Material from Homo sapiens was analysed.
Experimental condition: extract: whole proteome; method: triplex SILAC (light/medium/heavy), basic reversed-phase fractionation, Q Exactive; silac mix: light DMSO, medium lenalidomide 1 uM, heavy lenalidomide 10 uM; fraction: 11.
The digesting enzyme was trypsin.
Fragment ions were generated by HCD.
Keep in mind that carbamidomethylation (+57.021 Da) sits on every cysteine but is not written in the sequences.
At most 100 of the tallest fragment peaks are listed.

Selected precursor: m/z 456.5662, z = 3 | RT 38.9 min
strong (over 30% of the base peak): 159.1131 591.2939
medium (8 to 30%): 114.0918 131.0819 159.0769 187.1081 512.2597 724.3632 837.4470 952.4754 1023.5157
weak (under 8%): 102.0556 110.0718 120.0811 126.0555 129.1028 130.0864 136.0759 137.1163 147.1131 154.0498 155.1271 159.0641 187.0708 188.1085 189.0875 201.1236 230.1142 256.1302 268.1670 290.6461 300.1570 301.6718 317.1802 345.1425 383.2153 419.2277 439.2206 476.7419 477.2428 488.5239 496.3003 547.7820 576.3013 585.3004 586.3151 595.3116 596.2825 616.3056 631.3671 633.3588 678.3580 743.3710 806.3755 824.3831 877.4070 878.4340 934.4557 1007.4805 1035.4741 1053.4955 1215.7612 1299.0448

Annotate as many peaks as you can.
159.11 a2, 591.29 y10^2+, 131.08 internal SA-CO, 159.08 internal SA, 187.11 b2, 952.48 y7, 1023.52 y8, 512.26 y8^2+, 724.36 y5, 837.45 y6, 547.78 y9^2+, 147.11 y1, 345.14 internal SAAD, 130.09 y1-NH3, 129.10 y1-H2O, 419.23 y6^2+, 136.08 Imm-Y, 230.11 internal SAA, 439.22 y3, 102.06 Imm-E, 477.24 y7^2+ 13C, 476.74 y7^2+, 187.07 internal AD, 256.13 b3-H2O, 300.16 internal ADI

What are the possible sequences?
  SVSAADIERYEK, probability 0.99

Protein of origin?
Katanin p60 ATPase-containing subunit A1 (KATNA1, O75449), residues 472 to 483.

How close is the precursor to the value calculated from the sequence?
With a calculated m/z of 456.5649, the error comes to +2.9 ppm.

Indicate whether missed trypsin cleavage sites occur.
After R9; 1 in total.

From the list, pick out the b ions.
b2.